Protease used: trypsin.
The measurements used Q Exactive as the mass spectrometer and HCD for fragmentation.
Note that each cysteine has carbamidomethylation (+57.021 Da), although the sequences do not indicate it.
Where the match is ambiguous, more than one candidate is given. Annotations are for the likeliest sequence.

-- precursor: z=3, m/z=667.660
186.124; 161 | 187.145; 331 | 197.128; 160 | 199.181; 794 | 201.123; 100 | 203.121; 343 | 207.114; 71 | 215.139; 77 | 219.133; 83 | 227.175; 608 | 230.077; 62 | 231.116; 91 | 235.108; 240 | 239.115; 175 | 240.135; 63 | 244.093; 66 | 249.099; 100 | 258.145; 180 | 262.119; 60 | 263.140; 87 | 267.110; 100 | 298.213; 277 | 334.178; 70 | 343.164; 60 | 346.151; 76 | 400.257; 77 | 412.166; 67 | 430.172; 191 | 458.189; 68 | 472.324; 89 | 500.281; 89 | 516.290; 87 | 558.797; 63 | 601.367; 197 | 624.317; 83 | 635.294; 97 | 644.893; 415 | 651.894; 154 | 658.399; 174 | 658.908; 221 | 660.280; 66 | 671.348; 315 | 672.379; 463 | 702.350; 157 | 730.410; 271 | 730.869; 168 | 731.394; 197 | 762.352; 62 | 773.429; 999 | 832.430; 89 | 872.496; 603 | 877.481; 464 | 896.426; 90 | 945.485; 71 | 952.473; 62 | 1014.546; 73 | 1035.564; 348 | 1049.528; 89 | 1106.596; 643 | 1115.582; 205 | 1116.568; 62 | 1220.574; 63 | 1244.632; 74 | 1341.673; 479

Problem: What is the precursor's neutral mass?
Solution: 1999.958 Da [(m/z − 1.00728) × 3].

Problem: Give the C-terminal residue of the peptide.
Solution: It is arginine (R).

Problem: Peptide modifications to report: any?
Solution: Modifications to report: none.

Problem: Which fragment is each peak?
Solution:
- 472.324: y4+
- 601.367: y5+ +E
- 730.410: y6+ +E
- 877.481: y7+ +F
- 1014.546: y8+ +H
- 1115.582: y9+ +T
- 1244.632: y10+ +E
- 1341.673: y11+ +P
- 671.348: y11++
- 231.116: b2+ +VM
- 660.280: b5+ +YEH
- 730.869: y12-H2O++
- 203.121: a2+
- 298.213: int LAL
- 430.172: int YEH

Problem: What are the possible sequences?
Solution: VMYEHPETHFEELALR (confident, 99%)

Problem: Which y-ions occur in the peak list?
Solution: y4, y5, y6, y7, y8, y9, y10 and y11.